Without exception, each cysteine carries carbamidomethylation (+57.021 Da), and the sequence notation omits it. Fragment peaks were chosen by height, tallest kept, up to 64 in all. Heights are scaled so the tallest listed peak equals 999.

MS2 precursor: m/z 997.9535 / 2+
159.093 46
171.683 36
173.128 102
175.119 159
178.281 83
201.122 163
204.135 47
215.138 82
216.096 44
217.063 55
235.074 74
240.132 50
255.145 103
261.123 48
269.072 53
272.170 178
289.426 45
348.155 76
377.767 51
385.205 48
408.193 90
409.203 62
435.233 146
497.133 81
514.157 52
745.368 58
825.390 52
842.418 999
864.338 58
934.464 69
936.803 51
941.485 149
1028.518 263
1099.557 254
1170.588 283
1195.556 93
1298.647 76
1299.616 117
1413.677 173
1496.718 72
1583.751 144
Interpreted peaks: 175.119 [y1 +R], 272.170 [y2 +P], 435.233 [y3 +Y], 745.368 [y5 +YF], 842.418 [y6 +P], 941.485 [y7 +V], 1028.518 [y8 +S], 1099.557 [y9 +A], 1170.588 [y10 +A], 1298.647 [y11 +Q], 1413.677 [y12 +D], 201.122 [b2 +TV], 348.155 [b3 +M(ox)], 255.145 [y2-NH3], 825.390 [y6-NH3], 1496.718 [y13-CH4SO], 1583.751 [y14-CH4SO], 173.128 [a2], 217.063 [int M(ox)S-H2O], 235.074 [int M(ox)S], 261.123 [int PY], 408.193 [int PYF], 497.133 [int M(ox)SM(ox)D]
Interpretation: TVM(ox)SM(ox)DQAASVPYFYPR
Match confidence: very strong, 99%
Formula: C88H131N21O28S2
Precursor error: +0.5 ppm
Cleavages seen: 13 of 16
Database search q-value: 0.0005
Observed mass: 1993.892 Da
Stretches of unproven order: T1-V2, S4-M5, Y13-F14

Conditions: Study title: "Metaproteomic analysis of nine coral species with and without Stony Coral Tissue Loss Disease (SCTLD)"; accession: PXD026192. The sample: organism: Meandrina meandrites; material: coral nubbin (tissue with skeleton). For digestion, trypsin was used. For these measurements the instrument was Orbitrap Fusion Lumos.